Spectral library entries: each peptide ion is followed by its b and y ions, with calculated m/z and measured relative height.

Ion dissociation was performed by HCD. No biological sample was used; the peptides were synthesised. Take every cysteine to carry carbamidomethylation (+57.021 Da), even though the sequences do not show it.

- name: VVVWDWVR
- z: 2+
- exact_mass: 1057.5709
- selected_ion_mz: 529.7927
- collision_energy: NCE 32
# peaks
(175.119,8) <y1>; (199.144,61) <b2>; (274.187,2) <y2>; (298.213,5) <b3>; (381.190,2) <y5²⁺>;
(430.724,2) <y6²⁺>; (460.267,26) <y3>; (575.294,35) <y4>; (761.373,70) <y5>; (860.441,100) <y6>;
(959.510,10) <y7>

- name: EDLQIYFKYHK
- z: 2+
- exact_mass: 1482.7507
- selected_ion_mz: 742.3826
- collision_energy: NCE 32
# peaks
(147.113,16) <y1>; (245.077,80) <b2>; (284.172,46) <y2>; (358.161,33) <b3>; (443.235,3) <y6²⁺>;
(447.235,42) <y3>; (486.219,41) <b4>; (499.777,3) <y7²⁺>; (563.806,6) <y8²⁺>; (575.330,27) <y4>;
(599.304,14) <b5>; (620.348,19) <y9²⁺>; (669.330,5) <b10²⁺>; (677.861,4) <y10²⁺>; (722.398,41) <y5>;
(762.367,5) <b6>; (885.462,100) <y6>; (909.435,2) <b7>; (998.546,64) <y7>; (1126.604,16) <y8>;
(1200.594,6) <b9>; (1239.688,4) <y9>; (1337.652,4) <b10>

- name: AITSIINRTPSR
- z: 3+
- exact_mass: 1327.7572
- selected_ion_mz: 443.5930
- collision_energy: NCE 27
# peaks
(185.128,6) <b2>; (422.243,4) <y7²⁺>; (478.785,5) <y8²⁺>; (522.301,15) <y9²⁺>; (572.825,100) <y10²⁺>;
(629.367,2) <y11²⁺>

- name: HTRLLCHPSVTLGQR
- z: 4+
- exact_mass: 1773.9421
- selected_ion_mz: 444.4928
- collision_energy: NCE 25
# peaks
(175.119,6) <y1>; (237.145,5) <y4²⁺>; (287.669,10) <y5²⁺>; (303.178,4) <y2>; (306.829,4) <b7³⁺>;
(360.199,86) <y3>; (368.191,54) <b9³⁺>; (391.211,9) <b6²⁺>; (395.215,27) <b3>; (401.213,8) <b10³⁺>;
(423.224,4) <y11³⁺>; (429.246,78) <y8²⁺>; (434.896,21) <b11³⁺>; (459.740,81) <b7²⁺>; (472.591,3) <b12³⁺>;
(473.283,64) <y4>; (508.266,3) <b8²⁺>; (546.635,7) <y14³⁺>; (551.782,26) <b9²⁺>; (574.331,100) <y5>;
(601.317,16) <b10²⁺>; (634.332,3) <y11²⁺>; (651.840,20) <b11²⁺>; (673.399,46) <y6>; (760.431,21) <y7>;
(781.414,14) <b6>; (857.484,1) <y8>; (918.473,4) <b7>

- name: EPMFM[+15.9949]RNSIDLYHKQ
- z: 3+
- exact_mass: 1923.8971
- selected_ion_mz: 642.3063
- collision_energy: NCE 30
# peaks
(147.076,59) <y1>; (227.103,4) <b2>; (275.171,38) <y2>; (288.150,7) <y4²⁺>; (344.692,19) <y5²⁺>;
(402.206,16) <y6²⁺>; (412.230,37) <y3>; (458.748,7) <y7²⁺>; (502.264,5) <y8²⁺>; (505.212,6) <b4>;
(575.294,29) <y4>; (637.336,24) <y10²⁺>; (688.378,31) <y5>; (710.854,27) <y11²⁺>; (784.388,27) <y12²⁺>;
(803.405,100) <y6>; (849.908,30) <y13²⁺>; (889.921,4) <b14²⁺>; (898.435,4) <y14²⁺>; (916.489,11) <y7>

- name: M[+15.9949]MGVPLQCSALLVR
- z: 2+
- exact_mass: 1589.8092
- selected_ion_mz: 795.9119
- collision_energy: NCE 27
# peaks
(175.119,2) <y1>; (274.187,1) <y2>; (279.083,23) <b2>; (336.105,23) <b3>; (387.271,2) <y3>;
(435.173,19) <b4>; (578.829,19) <y10²⁺>; (628.363,2) <y11²⁺>; (658.425,2) <y6>; (818.455,5) <y7>;
(946.514,6) <y8>; (1059.598,2) <y9>; (1156.651,100) <y10>; (1255.719,2) <y11>; (1312.741,6) <y12>

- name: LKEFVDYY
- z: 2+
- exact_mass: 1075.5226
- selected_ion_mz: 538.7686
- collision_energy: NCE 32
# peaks
(182.081,100) <y1>; (242.186,19) <b2>; (345.145,22) <y2>; (366.700,4) <b6²⁺>; (371.229,12) <b3>;
(460.171,2) <y3>; (518.297,8) <b4>; (617.366,11) <b5>; (732.393,36) <b6>; (895.456,13) <b7>;
(963.446,5) <y7>

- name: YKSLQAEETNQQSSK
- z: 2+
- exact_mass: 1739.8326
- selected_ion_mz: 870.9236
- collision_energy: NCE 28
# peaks
(234.145,20) <y2>; (292.166,80) <b2>; (321.177,30) <y3>; (379.198,30) <b3>; (449.235,20) <y4>;
(492.282,10) <b4>; (577.294,10) <y5>; (620.340,20) <b5>; (789.392,40) <y14²⁺>; (792.385,30) <y7>;
(820.420,20) <b7>; (921.427,40) <y8>; (1050.470,60) <y9>; (1121.507,100) <y10>; (1249.566,60) <y11>;
(1362.650,30) <y12>; (1420.670,10) <b12>; (1449.682,90) <y13>

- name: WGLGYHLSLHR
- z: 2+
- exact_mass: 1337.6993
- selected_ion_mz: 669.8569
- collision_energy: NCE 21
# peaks
(175.119,34) <y1>; (244.108,35) <b2>; (312.178,16) <y2>; (491.764,54) <y8²⁺>; (512.294,60) <y4>;
(548.307,85) <y9²⁺>; (576.817,68) <y10²⁺>; (577.277,20) <b5>; (625.378,53) <y5>; (714.336,28) <b6>;
(762.437,100) <y6>; (827.420,38) <b7>; (925.500,17) <y7>; (982.522,45) <y8>; (1164.595,41) <b10>

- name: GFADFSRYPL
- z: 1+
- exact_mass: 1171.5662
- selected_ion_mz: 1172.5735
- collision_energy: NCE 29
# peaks
(205.097,2) <b2>; (229.155,6) <y2>; (276.134,1) <b3>; (391.161,4) <b4>; (392.218,5) <y3>;
(538.230,5) <b5>; (548.319,3) <y4>; (625.262,2) <b6>; (635.351,5) <y5>; (781.363,44) <b7>;
(782.420,100) <y6>; (897.446,4) <y7>; (944.426,25) <b8>; (968.484,2) <y8>; (1041.479,3) <b9>